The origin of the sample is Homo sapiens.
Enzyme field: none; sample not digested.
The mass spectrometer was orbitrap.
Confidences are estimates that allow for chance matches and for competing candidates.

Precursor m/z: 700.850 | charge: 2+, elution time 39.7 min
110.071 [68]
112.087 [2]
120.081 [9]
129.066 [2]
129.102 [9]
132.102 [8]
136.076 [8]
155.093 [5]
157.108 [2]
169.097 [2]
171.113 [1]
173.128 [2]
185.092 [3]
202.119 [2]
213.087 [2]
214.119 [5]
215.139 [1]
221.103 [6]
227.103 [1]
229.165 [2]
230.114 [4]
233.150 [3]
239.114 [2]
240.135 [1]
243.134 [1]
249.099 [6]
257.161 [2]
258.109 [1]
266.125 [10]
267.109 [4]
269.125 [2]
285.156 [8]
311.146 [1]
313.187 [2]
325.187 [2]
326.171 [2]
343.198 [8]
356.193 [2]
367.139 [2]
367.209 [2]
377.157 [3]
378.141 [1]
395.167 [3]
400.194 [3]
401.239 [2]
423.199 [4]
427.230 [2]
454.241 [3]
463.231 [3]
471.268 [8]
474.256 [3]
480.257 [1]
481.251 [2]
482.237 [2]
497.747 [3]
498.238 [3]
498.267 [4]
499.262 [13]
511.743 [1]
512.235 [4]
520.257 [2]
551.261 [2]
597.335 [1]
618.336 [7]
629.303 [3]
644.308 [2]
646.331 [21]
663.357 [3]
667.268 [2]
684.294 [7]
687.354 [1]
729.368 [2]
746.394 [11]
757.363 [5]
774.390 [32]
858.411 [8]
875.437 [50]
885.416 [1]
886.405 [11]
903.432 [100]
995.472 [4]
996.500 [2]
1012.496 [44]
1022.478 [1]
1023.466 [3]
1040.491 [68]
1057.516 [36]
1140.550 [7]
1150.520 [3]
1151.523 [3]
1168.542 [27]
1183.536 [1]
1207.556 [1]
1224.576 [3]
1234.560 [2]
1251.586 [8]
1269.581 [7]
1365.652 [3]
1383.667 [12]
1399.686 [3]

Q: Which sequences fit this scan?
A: RENVFQEHQTL
Probability correct: 99%
Close rivals: none found

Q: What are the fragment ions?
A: 132.102 (y1 +L) | 233.150 (y2 +T) | 498.267 (y4 +HQ) | 400.194 (b3 +REN) | 499.262 (b4 +V) | 646.331 (b5 +F) | 774.390 (b6 +Q) | 903.432 (b7 +E) | 1040.491 (b8 +H) | 1168.542 (b9 +Q) | 215.139 (y2-H2O) | 343.198 (y3-H2O) | 480.257 (y4-H2O) | 269.125 (b2-NH3) | 481.251 (b4-H2O) | 482.237 (b4-NH3) | 629.303 (b5-NH3) | 757.363 (b6-NH3) | 885.416 (b7-H2O) | 886.405 (b7-NH3) | 1022.478 (b8-H2O) | 1023.466 (b8-NH3) | 511.743 (b8-H2O(2+)) | 512.235 (b8-NH3(2+)) | 1151.523 (b9-NH3) | 1251.586 (b10-H2O) | 471.268 (a4) | 618.336 (a5) | 746.394 (a6) | 875.437 (a7) | 1012.496 (a8) | 1140.550 (a9) | 202.119 (internal-QT-CO) | 214.119 (internal-NV) | 230.114 (internal-QT) | 239.114 (internal-EH-CO) | 249.099 (internal-EH-H2O) | 258.109 (internal-QE) | 266.125 (internal-HQ) | 267.109 (internal-EH) | 377.157 (internal-QEH-H2O) | 395.167 (internal-QEH) | 110.071 (imm. H) | 112.087 (imm. R-NH3) | 120.081 (imm. F)

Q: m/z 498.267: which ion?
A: The peak at m/z 498.267 is assigned to y4, which represents the last 4 residues (HQTL), charge 1+.

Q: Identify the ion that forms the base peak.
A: The signal at m/z 903.432 is annotated b7: the first 7 residues (RENVFQE), charge 1+.

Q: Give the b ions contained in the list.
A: b3, b4, b5, b6, b7, b8 and b9.